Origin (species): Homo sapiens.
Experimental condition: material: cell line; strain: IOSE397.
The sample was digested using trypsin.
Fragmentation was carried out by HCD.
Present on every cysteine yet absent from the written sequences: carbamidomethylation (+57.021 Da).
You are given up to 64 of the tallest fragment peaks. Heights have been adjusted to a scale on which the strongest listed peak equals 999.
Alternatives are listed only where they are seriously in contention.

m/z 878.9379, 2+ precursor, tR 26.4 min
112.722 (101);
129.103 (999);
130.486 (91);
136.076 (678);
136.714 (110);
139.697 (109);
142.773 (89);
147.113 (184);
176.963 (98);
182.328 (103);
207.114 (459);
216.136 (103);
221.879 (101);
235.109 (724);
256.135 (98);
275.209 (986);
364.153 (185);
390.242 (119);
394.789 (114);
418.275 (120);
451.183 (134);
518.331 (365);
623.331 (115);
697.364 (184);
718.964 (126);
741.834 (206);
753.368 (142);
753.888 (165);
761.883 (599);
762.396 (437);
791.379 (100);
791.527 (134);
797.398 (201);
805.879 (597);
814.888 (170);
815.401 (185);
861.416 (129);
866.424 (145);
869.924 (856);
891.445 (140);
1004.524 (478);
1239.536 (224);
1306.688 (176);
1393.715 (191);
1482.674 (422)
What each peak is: 147.11: y1 +K, 275.21: y2 +K, 390.24: y3 +D, 518.33: y4 +K, 762.40: y6 +ED, 891.45: y7 +E, 1004.52: y8 +L, 1306.69: y11 +SSK, 1393.72: y12 +S, 697.36: y12^2+, 761.88: y13^2+ +E, 797.40: y14^2+ +A, 235.11: b2 +YA, 364.15: b3 +E, 451.18: b4 +S, 866.42: b8, 1239.54: b11 +EED, 1482.67: b13 +KD, 741.83: b13^2+, 805.88: b14^2+ +K, 129.10: y1-18, 753.37: y13-17^2+, 207.11: a2, 869.92: parent-18^2+, 216.14: SK internal, 136.08: imm(Y)
Top hit: YAESSSKLEEDKDKK
Reliability: almost certain, 99%
Mods: none; Calculated mass: 1755.8527 Da; Precursor error: +4.9 ppm; Share of listed intensity explained: 81%; Bond coverage: 11 of 14; From protein: Ankycorbin (RAI14, Q9P0K7); Protein positions: 869-883; Neutral mass: 1755.861 Da; Order not shown by the fragments: S5-K7, E10-D11